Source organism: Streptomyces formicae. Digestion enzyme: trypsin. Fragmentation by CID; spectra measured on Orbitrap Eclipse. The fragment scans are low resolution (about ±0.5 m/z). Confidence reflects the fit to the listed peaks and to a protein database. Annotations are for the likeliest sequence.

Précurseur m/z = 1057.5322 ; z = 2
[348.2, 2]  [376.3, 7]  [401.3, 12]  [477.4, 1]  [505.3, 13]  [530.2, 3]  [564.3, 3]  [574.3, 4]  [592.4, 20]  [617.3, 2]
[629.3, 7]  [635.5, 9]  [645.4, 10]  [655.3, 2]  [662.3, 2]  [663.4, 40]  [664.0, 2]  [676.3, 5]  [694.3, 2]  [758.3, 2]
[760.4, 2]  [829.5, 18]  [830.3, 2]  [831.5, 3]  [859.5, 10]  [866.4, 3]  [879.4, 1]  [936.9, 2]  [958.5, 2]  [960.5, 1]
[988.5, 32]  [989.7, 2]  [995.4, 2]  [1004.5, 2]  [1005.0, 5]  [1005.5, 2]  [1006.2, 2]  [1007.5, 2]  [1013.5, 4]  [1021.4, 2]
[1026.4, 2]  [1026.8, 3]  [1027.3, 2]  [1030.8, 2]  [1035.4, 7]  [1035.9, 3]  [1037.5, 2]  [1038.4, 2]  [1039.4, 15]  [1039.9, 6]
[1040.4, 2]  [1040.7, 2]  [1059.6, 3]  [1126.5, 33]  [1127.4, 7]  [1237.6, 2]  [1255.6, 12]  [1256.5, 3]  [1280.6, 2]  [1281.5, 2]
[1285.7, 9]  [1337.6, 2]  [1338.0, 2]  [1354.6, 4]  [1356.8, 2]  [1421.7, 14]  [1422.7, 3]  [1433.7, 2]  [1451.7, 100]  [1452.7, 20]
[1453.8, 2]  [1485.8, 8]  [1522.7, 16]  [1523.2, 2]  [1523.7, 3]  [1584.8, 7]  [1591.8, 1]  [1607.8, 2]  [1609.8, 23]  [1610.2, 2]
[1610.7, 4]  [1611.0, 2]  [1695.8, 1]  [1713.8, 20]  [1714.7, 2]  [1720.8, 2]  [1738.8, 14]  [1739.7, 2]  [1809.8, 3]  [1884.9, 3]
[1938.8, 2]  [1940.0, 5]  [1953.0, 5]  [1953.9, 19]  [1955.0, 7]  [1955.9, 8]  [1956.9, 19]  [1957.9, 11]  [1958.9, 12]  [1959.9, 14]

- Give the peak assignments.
  y3 +PER: 401.3
y4 +E: 530.2
y5 +V: 629.3
y6 +E: 758.3
y7 +A: 829.5
y8 +E: 958.5
y10 +AP: 1126.5
y11 +E: 1255.6
y12 +V: 1354.6
y13 +P: 1451.7
y14 +A: 1522.7
y15 +S: 1609.8
y16 +E: 1738.8
b1 +[TMTpro]-A: 376.3
b2 +E: 505.3
b3 +S: 592.4
b4 +A: 663.4
b5 +P: 760.4
b6 +V: 859.5
b7 +E: 988.5
b8 +A: 1059.6
b10 +PE: 1285.7
b11 +A: 1356.8
b12 +E: 1485.8
b13 +V: 1584.8
b14 +E: 1713.8
b16 +PE: 1940.0
y9-H2O: 1037.5
y11-H2O: 1237.6
y12-NH3: 1337.6
y13-H2O: 1433.7
y15-H2O: 1591.8
y16-H2O: 1720.8
b3-H2O: 574.3
b4-H2O: 645.4
a1: 348.2
a3: 564.3
a4: 635.5
a6: 831.5
y7 isotope: 830.3
b7 isotope: 989.7
y10 isotope: 1127.4
y11 isotope: 1256.5
y13 isotope: 1452.7
b14 isotope: 1714.7
y16 isotope: 1739.7

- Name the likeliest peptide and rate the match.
  * [TMTpro]-AESAPVEAPEAEVEPER (prob. 0.99)

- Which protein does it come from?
  Ribonuclease E (KY5_2715c, A0A291Q8D8), residues 1061 to 1077.

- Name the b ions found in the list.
  b1, b2, b3, b4, b5, b6, b7, b8, b10, b11, b12, b13, b14 and b16.

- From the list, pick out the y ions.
  y3, y4, y5, y6, y7, y8, y10, y11, y12, y13, y14, y15 and y16.

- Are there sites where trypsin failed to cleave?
  It has none.